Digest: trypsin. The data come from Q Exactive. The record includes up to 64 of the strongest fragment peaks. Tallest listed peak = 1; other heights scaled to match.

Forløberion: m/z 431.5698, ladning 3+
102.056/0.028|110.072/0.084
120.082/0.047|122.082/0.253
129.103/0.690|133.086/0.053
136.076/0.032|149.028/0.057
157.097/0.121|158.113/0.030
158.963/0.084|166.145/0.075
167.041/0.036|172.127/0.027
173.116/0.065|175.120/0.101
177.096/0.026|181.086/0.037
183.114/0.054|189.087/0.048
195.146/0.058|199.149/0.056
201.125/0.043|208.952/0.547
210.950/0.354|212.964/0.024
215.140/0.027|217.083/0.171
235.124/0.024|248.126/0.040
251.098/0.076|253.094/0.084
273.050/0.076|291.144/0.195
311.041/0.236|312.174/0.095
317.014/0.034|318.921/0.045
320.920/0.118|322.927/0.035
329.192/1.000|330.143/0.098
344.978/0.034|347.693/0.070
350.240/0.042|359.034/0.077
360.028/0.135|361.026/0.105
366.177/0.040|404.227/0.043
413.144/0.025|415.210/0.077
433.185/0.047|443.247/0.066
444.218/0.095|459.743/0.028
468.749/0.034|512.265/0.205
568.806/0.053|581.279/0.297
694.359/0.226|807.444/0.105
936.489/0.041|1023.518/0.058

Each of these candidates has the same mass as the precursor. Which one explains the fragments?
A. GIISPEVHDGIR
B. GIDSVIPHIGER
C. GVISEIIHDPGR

Selected: C, GVISEIIHDPGR. Per candidate, the matched b and y ions number 2 for A, 1 for B and 14 for C.

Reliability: almost certain, 99%
Matched peaks:
y3+ 329.19
a2+ 129.10
y5+ 581.28
y6+ 694.36
y9++ 512.27
y5++ 291.14
int(SE) 217.08
b2+ 157.10
y7+ 807.44
y1+ 175.12
y4+ 444.22
int(HD) 253.09
imm H 110.07
int(ISEI) 443.25
y9+ 1023.52
int(IS-H2O) 183.11
y10++ 568.81
int(SE-CO) 189.09
int(IS) 201.13
y7++ 404.23
y8+ 936.49
int(IHD) 366.18
y8++ 468.75
imm E 102.06
y8-H2O++ 459.74